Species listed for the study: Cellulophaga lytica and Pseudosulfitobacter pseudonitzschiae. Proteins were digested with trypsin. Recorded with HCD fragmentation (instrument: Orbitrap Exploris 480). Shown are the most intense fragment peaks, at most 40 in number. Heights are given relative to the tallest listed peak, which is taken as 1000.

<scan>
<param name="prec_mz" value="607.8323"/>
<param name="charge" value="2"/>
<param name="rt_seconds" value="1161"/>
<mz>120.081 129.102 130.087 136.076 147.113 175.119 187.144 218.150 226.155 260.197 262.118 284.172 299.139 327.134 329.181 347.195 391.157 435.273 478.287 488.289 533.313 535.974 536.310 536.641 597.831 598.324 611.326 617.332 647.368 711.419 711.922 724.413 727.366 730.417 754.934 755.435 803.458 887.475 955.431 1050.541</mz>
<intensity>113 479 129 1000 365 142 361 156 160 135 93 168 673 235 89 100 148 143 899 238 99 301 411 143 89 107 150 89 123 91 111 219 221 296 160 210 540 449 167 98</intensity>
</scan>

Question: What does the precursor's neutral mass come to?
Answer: 1213.650 Da, from (m/z − 1.00728) × 2.

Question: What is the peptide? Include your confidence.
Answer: GSDPKIEPMLK
Confidence: strong

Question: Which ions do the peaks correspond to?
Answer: [(147.113, "y1 +K"), (260.197, "y2 +L"), (488.289, "y4 +PM"), (617.332, "y5 +E"), (730.417, "y6 +I"), (478.287, "y8(2+) +PK"), (598.324, "b6"), (727.366, "b7 +E"), (129.102, "y1-18"), (130.087, "y1-17")]
Likely also present: YYYLNNVHK, charge 2, m/z 607.30; its peaks: y2 284.172, b2 327.134, y5 611.326, y6 724.413, y7 887.475, y8 1050.541